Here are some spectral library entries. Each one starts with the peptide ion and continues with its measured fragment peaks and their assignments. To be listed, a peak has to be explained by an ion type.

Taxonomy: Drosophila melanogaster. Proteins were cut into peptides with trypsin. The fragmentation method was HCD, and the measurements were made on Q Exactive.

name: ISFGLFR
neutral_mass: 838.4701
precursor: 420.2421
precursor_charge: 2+
productMz: [112.087,120.081,158.092,173.128,175.119,177.102,201.123,205.097,233.166,261.161,320.184,418.245,435.271,475.265,492.292,622.335,639.360]
rel_int: [1,40,3,100,14,2,10,5,5,2,1,3,4,2,23,4,61]
label: ["immonium R-NH3","immonium F","y1-NH3","a2","y1","FG-CO internal","b2","FG internal","LF-CO internal","LF internal","y5++","y3-NH3","y3","y4-NH3","y4","y5-NH3","y5"]
Match probability: 85%
Next best: ISFGFLR (5%)

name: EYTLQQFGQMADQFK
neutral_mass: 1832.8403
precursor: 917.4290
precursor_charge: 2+
productMz: [101.071,102.055,120.081,129.103,130.087,136.076,147.113,186.087,187.144,197.129,215.139,216.098,242.150,244.093,257.125,265.118,275.103,276.135,293.113,294.181,333.155,343.198,370.212,376.151,394.161,405.214,422.240,446.167,489.235,537.268,608.304,655.301,739.344,850.376,907.397,924.425,1071.495,1181.545,1182.528,1199.552,1310.587,1327.615,1440.688]
rel_int: [32,7,24,25,17,44,21,13,31,8,25,8,22,11,21,72,34,7,39,29,18,15,7,100,49,30,24,7,24,38,41,11,35,12,7,65,50,8,35,21,28,14,7]
label: ["immonium Q","a1","immonium F","y1-H2O","y1-NH3","immonium Y","y1","GQ internal","TL-CO internal","TL-H2O internal","TL internal","DQ-CO internal","LQ internal","DQ internal","QQ internal","a2","b2-H2O","QF internal","b2","y2","QFG internal","TLQ internal","LQQ internal","b3-H2O","b3","y3-NH3","y3","QMAD internal","b4-H2O","y4","y5","y11-H2O++","y6","y7-NH3","y8-NH3","y8","y9","y10-H2O","y10-NH3","y10","y11-NH3","y11","y12"]
Match probability: 99%

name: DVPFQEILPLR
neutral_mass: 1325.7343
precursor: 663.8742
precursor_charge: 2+
productMz: [101.071,102.055,120.081,169.133,175.119,183.149,187.108,197.129,211.144,215.103,217.133,245.128,258.107,276.134,312.154,368.229,373.187,385.255,425.760,498.341,502.229,548.313,556.827,611.424,615.315,740.466,850.512,851.501,868.525,1015.593,1112.648]
rel_int: [22,10,100,11,32,13,67,11,8,12,92,56,10,11,6,15,32,62,17,43,24,6,23,43,12,65,6,19,87,46,38]
label: ["immonium Q","immonium E","immonium F","VP-CO internal","y1","LP-CO internal","a2","VP internal","LP internal","b2","PF-CO internal","PF internal","QE internal","FQ internal","b3","y3-NH3","PFQ internal","y3","y7-H2O++","y4","PFQE internal","y9-NH3++","y9++","y5","PFQEI internal","y6","y7-H2O","y7-NH3","y7","y8","y9"]
Match probability: 99%

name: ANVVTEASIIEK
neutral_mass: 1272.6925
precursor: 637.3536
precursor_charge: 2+
productMz: [102.055,129.102,130.086,147.113,158.093,169.061,173.128,186.087,186.122,201.123,214.118,215.139,231.099,243.133,257.160,258.145,276.155,285.156,302.133,389.166,389.239,401.206,485.271,502.323,589.353,660.398,789.436,890.484,989.553]
rel_int: [8,26,11,18,7,16,8,100,9,18,6,11,4,9,9,11,8,45,4,4,18,4,4,4,5,10,7,31,16]
label: ["immonium E","y1-H2O","y1-NH3","y1","a2","b2-NH3","VT-CO internal","b2","NV-CO internal","VT internal","NV internal","IE-CO internal","TE internal","IE internal","a3","y2-H2O","y2","b3","TEA internal","TEAS internal","y3","VTEA internal","b5","y4","y5","y6","y7","y8","y9"]
Match probability: 99%

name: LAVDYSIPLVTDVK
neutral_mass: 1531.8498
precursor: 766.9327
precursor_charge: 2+
productMz: [129.102,130.086,136.076,143.118,147.113,157.133,171.112,183.149,185.128,201.123,211.144,215.104,246.181,251.102,279.097,284.197,286.140,310.212,348.118,361.208,366.128,399.224,411.264,462.255,526.287,561.326,625.355,771.460,884.554,971.577,1134.641,1249.668]
rel_int: [24,10,54,7,20,36,6,12,69,20,21,9,15,9,7,7,16,14,10,8,7,13,7,25,32,10,12,100,10,23,11,16]
label: ["y1-H2O","y1-NH3","immonium Y","AV-CO internal","y1","a2","AV internal","IP-CO internal","b2","SI internal","IP internal","VD internal","y2","YS internal","DY internal","b3","AVD internal","PLV internal","DYS-H2O internal","y3","DYS internal","b4","SIPL internal","y4","PLVTD internal","y5","PLVTDV internal","y7","y8","y9","y10","y11"]
Match probability: 99%